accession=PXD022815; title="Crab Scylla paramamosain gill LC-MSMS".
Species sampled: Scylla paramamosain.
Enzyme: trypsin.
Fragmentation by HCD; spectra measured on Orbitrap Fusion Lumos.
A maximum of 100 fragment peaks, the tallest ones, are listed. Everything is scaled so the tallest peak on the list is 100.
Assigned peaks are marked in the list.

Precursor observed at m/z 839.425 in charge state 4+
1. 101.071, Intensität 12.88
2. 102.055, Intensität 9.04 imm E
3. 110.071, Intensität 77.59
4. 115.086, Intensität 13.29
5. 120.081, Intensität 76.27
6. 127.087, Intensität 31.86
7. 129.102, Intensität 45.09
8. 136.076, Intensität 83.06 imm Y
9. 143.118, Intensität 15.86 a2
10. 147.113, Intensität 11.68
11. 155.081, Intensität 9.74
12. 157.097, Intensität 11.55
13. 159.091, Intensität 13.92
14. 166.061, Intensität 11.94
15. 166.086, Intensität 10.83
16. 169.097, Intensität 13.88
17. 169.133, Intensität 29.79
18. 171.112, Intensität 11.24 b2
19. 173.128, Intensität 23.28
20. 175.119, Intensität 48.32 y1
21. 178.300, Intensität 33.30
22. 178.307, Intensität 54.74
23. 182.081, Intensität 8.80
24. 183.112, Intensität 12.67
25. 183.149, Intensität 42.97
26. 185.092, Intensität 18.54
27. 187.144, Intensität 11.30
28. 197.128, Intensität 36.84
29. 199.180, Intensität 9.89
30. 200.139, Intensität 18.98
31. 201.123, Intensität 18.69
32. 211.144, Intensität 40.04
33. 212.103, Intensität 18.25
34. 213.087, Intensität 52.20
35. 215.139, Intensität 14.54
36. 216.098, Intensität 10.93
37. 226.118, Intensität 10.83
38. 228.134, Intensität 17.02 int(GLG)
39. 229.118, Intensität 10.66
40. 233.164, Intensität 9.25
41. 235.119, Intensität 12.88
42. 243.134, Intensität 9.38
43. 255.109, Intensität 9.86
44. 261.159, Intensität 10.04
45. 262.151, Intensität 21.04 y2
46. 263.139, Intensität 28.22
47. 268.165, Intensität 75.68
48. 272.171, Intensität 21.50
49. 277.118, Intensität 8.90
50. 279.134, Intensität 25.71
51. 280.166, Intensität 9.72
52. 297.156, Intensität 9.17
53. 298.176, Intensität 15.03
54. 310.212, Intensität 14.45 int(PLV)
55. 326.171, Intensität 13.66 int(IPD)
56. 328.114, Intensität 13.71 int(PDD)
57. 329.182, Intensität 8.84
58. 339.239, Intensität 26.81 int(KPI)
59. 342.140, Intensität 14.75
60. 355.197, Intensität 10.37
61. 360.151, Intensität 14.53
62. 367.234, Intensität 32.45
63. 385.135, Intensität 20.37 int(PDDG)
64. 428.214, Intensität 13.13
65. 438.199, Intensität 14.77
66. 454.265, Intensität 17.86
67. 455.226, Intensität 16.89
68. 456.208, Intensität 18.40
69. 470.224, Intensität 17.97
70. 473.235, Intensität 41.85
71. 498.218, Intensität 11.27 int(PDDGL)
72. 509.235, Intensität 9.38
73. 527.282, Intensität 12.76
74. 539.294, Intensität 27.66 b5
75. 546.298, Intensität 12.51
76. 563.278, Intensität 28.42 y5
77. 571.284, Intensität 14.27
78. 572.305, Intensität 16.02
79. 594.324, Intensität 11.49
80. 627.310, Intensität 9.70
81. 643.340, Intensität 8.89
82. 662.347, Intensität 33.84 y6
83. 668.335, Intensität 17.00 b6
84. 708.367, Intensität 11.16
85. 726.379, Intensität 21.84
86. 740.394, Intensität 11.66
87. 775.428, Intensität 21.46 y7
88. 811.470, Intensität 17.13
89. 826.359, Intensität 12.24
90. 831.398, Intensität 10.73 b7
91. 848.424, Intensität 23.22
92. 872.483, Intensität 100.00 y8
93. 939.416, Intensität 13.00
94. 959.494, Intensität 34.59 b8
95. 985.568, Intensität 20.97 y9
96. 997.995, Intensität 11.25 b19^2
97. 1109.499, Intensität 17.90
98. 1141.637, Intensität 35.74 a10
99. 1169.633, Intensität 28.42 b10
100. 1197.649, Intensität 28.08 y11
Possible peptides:
- GLRPDEYKPIPDDGLGVGDYPDLPLVTAESR | 99%
Bonds covered: 15 of 30
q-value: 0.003
Protein: NADH dehydrogenase [ubiquinone] 1 beta subcomplex subunit 8, mitochondrial (O3P69_003126, A0AAW0UKL9)
Protein positions: 53-83
Organism: Scylla paramamosain
Observed mass: 3353.671 Da
Termini: one end was not made by the enzyme